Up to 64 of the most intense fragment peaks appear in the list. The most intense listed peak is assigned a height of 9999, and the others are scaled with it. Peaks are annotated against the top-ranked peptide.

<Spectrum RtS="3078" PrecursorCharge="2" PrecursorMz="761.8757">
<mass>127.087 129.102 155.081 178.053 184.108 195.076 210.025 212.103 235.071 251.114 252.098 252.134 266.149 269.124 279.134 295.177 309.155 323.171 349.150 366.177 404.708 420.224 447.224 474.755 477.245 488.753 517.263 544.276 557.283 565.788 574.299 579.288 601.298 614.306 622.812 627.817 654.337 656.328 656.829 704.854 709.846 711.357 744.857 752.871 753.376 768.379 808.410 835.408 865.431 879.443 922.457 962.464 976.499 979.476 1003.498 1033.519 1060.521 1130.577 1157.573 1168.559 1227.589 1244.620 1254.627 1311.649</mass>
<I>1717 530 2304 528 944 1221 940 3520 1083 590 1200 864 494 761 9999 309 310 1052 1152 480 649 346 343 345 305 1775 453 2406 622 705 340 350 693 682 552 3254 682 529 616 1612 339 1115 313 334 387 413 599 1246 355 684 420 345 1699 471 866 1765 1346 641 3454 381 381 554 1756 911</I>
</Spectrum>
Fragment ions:
- y2, 279.134
- y4, 447.224
- y5, 544.276
- y6, 601.298
- y8, 835.408
- y10, 1003.498
- y11, 1060.521
- y12, 1157.573
- y12²⁺, 579.288
- y13, 1254.627
- y13²⁺, 627.817
- y14, 1311.649
- y14²⁺, 656.328
- y15²⁺, 704.854
- b2, 212.103
- b3, 269.124
- b4, 366.177
- b10, 922.457
- b11, 979.476
- b14, 1244.620
- b14²⁺, 622.812
- b2-NH3, 195.076
- b3-H2O, 251.114
- b3-NH3, 252.098
- b4-NH3, 349.150
- b14-NH3, 1227.589
- a2, 184.108
- precursor-H2O²⁺, 752.871
- int. PG-CO, 127.087
- int. PG, 155.081
- int. PGP, 252.134
- int. PAP, 266.149
- int. GPPG, 309.155
- int. PGPA, 323.171
- int. PPGPA, 420.224
- int. PGPAPH, 557.283
- y14²⁺ 13C, 656.829
- precursor-H2O²⁺ 13C, 753.376
Proposed peptide: NPGPPGPAPHGPPAPY
Match confidence: 0.99
Formula: C71H99N19O19
Calculated monoisotopic mass: 1521.7365 Da
Error: +0.3 ppm
Backbone bonds with an ion: 11 of 15

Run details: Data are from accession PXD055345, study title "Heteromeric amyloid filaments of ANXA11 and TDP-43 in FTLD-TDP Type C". The sample is from Homo sapiens. Experimental condition: material: prefrontal cortex, sarkosyl-insoluble filament extract; clinical group: FTLD-TDP type C; extract: sarkosyl-insoluble, chymotrypsin digest; fraction: 3. The protease used was chymotrypsin. Run on Q Exactive Plus, fragmented with HCD.